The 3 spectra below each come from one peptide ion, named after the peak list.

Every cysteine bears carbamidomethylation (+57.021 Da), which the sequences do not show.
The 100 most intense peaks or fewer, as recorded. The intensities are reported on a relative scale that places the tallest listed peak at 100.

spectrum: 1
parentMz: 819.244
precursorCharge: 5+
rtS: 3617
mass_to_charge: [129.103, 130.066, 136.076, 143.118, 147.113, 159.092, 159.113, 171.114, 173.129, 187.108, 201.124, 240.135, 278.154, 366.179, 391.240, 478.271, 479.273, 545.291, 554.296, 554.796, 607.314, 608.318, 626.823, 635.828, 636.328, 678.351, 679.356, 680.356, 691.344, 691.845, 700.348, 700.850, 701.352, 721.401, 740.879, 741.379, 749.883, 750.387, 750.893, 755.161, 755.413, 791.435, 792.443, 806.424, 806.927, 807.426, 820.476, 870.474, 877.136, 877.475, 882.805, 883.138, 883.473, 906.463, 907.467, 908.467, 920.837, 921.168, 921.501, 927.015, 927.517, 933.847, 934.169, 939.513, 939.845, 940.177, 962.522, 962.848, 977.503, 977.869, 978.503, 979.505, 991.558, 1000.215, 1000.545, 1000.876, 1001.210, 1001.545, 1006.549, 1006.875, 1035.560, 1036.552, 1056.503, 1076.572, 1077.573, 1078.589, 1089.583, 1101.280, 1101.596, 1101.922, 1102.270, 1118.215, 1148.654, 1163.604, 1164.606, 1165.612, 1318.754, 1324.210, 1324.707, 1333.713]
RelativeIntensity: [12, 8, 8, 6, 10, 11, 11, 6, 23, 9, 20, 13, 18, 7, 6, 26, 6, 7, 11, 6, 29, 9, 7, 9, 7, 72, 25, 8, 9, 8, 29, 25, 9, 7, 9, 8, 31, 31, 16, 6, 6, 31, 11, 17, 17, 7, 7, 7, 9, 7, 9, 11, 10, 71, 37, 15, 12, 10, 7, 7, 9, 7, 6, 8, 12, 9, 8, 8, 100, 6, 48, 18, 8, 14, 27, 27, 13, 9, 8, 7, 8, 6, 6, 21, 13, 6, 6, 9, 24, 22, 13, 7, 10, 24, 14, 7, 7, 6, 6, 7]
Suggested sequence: EVHKQVVESAYEVIKLKGYTSWAIGLSVADLAESIMK (confidence 99%)
Modified residues: none
Matched intensity: 74%
Labelled peaks:
977.50,y(9)
678.35,y(6)
906.46,y(8)
978.50,y(9) iso1
907.47,y(8) iso1
750.39,b(13)++ iso1
749.88,b(13)++
791.44,y(7)
700.35,b(12)++
607.31,y(5)
478.27,y(4)
700.85,b(12)++ iso1
679.36,y(6) iso1
1163.60,y(11)
1076.57,y(10)
201.12,a(2)
278.15,y(2)
979.51,y(9) iso2
806.93,b(14)++ iso1
806.42,b(14)++
750.89,b(13)++ iso2
908.47,y(8) iso2
1164.61,y(11) iso1
1077.57,y(10) iso1
939.85,b(25)+++ iso1
129.10,y(1)-H2O
883.14,b(23)+++ iso1
159.09,imm. W
792.44,y(7) iso1
554.30,b(10)++
159.11,internal SV-CO
147.11,y(1)
883.47,b(23)+++ iso2
691.34,b(12)-H2O++
701.35,b(12)++ iso2
940.18,b(25)+++ iso2
882.81,b(23)+++
635.83,b(11)++
740.88,b(13)-H2O++
608.32,y(5) iso1
187.11,internal SV
927.52,b(16)++ iso1
680.36,y(6) iso2
136.08,imm. Y
741.38,b(13)-H2O++ iso1
939.51,b(25)+++
691.85,b(12)-H2O++ iso1
807.43,b(14)++ iso2
927.02,b(16)++
366.18,b(3)
1165.61,y(11) iso2
636.33,b(11)++ iso1
626.82,b(11)-H2O++
870.47,b(15)++
721.40,b(6)
1333.71,y(13)
545.29,b(10)-H2O++
554.80,b(10)++ iso1
1089.58,b(10)-H2O
391.24,y(3)
143.12,internal IG-CO
479.27,y(4) iso1
171.11,internal IG

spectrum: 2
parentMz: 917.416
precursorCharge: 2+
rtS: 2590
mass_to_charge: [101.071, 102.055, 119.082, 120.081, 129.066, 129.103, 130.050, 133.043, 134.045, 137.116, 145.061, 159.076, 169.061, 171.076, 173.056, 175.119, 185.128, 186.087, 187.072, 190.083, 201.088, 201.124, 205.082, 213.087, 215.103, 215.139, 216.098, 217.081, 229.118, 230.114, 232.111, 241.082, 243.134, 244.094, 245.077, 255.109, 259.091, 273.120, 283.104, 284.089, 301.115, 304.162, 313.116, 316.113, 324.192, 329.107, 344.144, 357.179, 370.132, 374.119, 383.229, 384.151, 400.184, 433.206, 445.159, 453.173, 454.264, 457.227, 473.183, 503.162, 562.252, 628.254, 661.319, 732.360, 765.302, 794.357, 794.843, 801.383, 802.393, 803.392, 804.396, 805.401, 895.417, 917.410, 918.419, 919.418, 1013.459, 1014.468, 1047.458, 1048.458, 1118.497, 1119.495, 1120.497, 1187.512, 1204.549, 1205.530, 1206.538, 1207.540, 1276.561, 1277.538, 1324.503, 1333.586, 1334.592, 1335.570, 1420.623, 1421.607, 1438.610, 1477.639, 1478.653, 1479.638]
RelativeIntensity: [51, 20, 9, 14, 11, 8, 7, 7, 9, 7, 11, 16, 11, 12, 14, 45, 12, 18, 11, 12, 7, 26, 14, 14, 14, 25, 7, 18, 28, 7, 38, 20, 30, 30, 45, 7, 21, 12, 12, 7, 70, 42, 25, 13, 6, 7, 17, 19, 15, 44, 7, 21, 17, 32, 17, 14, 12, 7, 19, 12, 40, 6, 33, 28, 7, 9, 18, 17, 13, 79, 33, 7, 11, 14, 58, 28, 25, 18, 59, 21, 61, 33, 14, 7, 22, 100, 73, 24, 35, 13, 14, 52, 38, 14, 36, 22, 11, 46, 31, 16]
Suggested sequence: LDQGSGASAEDAAVQ[Deamidated]EER (confidence 99%)
Modified residues: deamidation on Q15
Matched intensity: 65%
Labelled peaks:
1205.53,y(11)
803.39,y(7)
1206.54,y(11) iso1
301.12,internal DQG
1118.50,y(10)
1047.46,y(9)
1333.59,y(13)
101.07,imm. Q
1477.64,y(15)
175.12,y(1)
245.08,internal ED
304.16,y(2)
562.25,y(4)
1334.59,y(13) iso1
1420.62,y(14)
1276.56,y(12)
804.40,y(7) iso1
1119.50,y(10) iso1
661.32,y(5)
433.21,y(3)
1478.65,y(15) iso1
244.09,internal DQ
229.12,b(2)
732.36,y(6)
201.12,a(2)
1207.54,y(11) iso2
1048.46,y(9) iso1
259.09,internal Q[Deamidated]E
241.08,internal Q[Deamidated]E-H2O
102.06,imm. E
357.18,b(3)
794.84,y(16)-NH3++
186.09,internal QG
217.08,internal ED-CO
159.08,internal AS
917.41,p++
1120.50,y(10) iso2
316.11,internal AED
273.12,internal QGS
145.06,internal GS
187.07,internal DA
129.07,internal GA
794.36,y(16)-H2O++
230.11,internal ASA
201.09,internal AE
216.10,internal SGA
805.40,y(7) iso2
255.11,internal QGS-H2O
1187.51,y(11)-H2O

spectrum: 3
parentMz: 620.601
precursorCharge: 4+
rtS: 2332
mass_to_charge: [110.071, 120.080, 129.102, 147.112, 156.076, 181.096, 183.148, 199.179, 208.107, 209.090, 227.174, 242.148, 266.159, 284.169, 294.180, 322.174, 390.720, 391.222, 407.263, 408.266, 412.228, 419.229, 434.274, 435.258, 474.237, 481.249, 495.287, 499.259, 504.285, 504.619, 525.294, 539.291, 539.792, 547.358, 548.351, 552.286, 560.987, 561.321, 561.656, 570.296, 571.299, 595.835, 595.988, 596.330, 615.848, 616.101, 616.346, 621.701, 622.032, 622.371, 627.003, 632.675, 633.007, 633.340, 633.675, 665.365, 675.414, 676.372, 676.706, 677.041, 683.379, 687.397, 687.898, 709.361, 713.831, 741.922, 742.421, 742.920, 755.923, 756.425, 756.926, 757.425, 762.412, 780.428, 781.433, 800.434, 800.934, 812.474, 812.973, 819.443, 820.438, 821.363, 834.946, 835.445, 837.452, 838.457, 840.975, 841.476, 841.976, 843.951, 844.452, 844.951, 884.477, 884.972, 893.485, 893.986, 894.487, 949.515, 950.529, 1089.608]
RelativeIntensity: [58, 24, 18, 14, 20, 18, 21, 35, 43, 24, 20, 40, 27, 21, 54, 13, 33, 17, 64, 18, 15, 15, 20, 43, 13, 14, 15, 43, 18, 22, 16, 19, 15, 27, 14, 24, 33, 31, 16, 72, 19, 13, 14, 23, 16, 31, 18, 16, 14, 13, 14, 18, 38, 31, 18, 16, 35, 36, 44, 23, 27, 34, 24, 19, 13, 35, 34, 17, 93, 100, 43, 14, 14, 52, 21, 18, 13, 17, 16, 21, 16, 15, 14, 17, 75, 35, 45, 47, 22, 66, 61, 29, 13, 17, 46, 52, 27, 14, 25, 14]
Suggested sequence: QPLLLQVSVQREHLGPLASGAHK as its M+1 isotope (confidence 90%)
Modified residues: none
Matched intensity: 70%
Labelled peaks:
756.43,b(13)-H2O++ iso1
755.92,b(13)-H2O++
837.45,y(9)
570.30,y(6)
843.95,y(16)++
844.45,y(16)++ iso1
110.07,imm. H
780.43,y(8)
893.99,y(17)++ iso1
841.48,b(15)-H2O++ iso1
893.49,y(17)++
840.98,b(15)-H2O++
676.71,y(19)+++ iso1
208.11,b(2)-H2O
435.26,b(4)-NH3
499.26,y(5)
756.93,b(13)-H2O++ iso2
242.15,internal LQ
676.37,y(19)+++
675.41,b(6)-H2O
838.46,y(9) iso1
199.18,internal LL-CO
687.40,b(12)-H2O++
390.72,y(8)++
616.10,p-H2O++++ iso1
844.95,y(16)++ iso2
894.49,y(17)++ iso2
547.36,b(5)-H2O
683.38,y(7)
266.16,y(2)-H2O
950.53,y(10)
552.29,y(6)-H2O
209.09,b(2)-NH3
687.90,b(12)-H2O++ iso1
677.04,y(19)+++ iso2
841.98,b(15)-H2O++ iso2
284.17,y(2)
819.44,y(9)-H2O
781.43,y(8) iso1
227.17,internal LL
434.27,b(4)-H2O
571.30,y(6) iso1
800.43,y(15)++
616.35,p-H2O++++ iso2
129.10,y(1)-H2O
884.97,y(17)-NH3++
391.22,y(8)++ iso1
835.45,y(16)-H2O++ iso1
615.85,p-H2O++++
665.37,y(7)-H2O
419.23,y(9)++
412.23,y(4)
834.95,y(16)-H2O++
481.25,y(5)-H2O
1089.61,b(21)-NH3++
147.11,y(1)
757.43,b(13)-H2O++ iso3
595.99,y(17)+++
322.17,b(3)-NH3
800.93,y(15)++ iso1
884.48,y(17)-H2O++

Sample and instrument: Sample organism: Homo sapiens. enzyme=trypsin. Spectra were acquired by HCD fragmentation.